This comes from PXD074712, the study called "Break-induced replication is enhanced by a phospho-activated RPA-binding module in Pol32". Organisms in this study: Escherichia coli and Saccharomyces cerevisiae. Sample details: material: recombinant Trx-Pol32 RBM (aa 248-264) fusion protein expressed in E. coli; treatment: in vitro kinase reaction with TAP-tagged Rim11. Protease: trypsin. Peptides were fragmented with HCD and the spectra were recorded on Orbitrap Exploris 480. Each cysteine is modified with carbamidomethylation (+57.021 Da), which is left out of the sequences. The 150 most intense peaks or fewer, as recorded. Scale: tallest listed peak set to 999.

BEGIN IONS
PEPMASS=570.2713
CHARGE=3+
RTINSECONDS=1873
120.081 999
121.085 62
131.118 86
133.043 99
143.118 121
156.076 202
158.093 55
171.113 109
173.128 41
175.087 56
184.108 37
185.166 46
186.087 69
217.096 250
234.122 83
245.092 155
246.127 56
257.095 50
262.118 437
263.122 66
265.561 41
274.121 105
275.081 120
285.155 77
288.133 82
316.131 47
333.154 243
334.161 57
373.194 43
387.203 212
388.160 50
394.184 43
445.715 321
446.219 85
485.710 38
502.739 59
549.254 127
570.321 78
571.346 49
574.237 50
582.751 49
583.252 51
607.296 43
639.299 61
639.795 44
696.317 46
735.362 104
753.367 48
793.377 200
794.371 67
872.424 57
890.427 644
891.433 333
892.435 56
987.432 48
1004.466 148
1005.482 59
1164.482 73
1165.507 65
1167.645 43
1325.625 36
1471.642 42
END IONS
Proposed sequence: FNAVLCNPPFHQQH
Reliability: 0.99
Alternative assignments: none close
PTMs: only the fixed ones; Elemental formula: C77H109N23O20S; Error: -1.1 ppm; Cleavages seen: 10 of 13; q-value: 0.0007; Source protein: Ribosomal RNA large subunit methyltransferase G (rlmG, Q8XAK8); Protein positions: 299-312; Taxon: Escherichia coli; Precursor neutral mass: 1707.792 Da; Order not fixed by the main ion series: F1-N2, H11-Q13
Fragment assignments: 120.081 is imm F, 121.085 is imm F isotope, 133.043 is imm C(cam), 143.118 is internal AV-CO, 156.076 is y1, 158.093 is internal NA-CO, 171.113 is internal AV, 186.087 is internal NA, 234.122 is a2, 245.092 is b2-NH3, 246.127 is internal LC-CO, 262.118 is b2, 263.122 is b2 isotope, 274.121 is internal LC, 275.081 is internal CN, 285.155 is internal NAV, 316.131 is b3-NH3, 333.154 is b3, 388.160 is internal LCN, 394.184 is y3-H2O, 445.715 is y7^2+, 446.219 is y7^2+ isotope, 502.739 is y8^2+, 549.254 is y4, 574.237 is y9-NH3^2+, 582.751 is y9^2+, 583.252 is y9^2+ isotope, 607.296 is internal PPFHQ, 639.299 is y10^2+, 639.795 is y10^2+ isotope, 696.317 is y5, 793.377 is y6, 890.427 is y7, 891.433 is y7 isotope, 892.435 is y7 2nd isotope, 987.432 is y8-NH3, 1004.466 is y8, 1164.482 is y9